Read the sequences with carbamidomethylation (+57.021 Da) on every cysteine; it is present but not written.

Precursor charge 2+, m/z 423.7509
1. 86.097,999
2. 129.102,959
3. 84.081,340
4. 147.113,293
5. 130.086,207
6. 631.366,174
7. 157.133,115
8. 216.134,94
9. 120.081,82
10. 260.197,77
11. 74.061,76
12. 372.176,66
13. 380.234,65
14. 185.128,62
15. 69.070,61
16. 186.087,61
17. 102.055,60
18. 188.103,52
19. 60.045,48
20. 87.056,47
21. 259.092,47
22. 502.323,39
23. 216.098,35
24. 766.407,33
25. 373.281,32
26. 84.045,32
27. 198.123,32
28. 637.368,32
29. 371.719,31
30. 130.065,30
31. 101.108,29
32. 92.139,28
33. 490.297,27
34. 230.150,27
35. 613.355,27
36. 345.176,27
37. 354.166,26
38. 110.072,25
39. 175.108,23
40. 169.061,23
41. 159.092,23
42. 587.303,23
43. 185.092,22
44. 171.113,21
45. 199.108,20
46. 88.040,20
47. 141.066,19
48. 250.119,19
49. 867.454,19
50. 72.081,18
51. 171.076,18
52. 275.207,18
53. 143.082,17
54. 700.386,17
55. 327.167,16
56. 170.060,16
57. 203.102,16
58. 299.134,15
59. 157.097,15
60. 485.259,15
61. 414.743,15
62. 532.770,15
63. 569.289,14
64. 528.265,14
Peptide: KSEELIK
Conf.: 0.75
Runners-up: SKEELIK (confidence 0.20)
The order of two neighbouring residues is in doubt.
Precursor neutral mass: 845.487 Da
Assigned peaks (top candidate): 147.113 y1, 260.197 y2, 373.281 y3, 502.323 y4, 631.366 y5, 216.134 b2, 345.176 b3, 587.303 b5, 700.386 b6, 129.102 y1-H2O, 130.086 y1-NH3, 613.355 y5-H2O, 198.123 b2-H2O, 199.108 b2-NH3, 327.167 b3-H2O, 569.289 b5-H2O, 101.108 a1, 414.743 prec-H2O²⁺, 259.092 int EE, 354.166 int EEL-H2O, 372.176 int EEL, 485.259 int EELI, 60.045 imm S, 84.045 imm E-H2O, 84.081 imm K-NH3, 86.097 imm L/I, 102.055 imm E

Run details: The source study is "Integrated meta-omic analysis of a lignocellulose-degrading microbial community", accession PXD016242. Sample conditions: organism: SEM1b microbial consortium (Ruminiclostridium thermocellum, Coprothermobacter proteolyticus, Methanothermobacter thermautotrophicus and others); material: cells from culture; medium: spruce cellulose medium; time: 23 h. Proteins were proteolysed with trypsin. Acquisition: HCD on Q Exactive.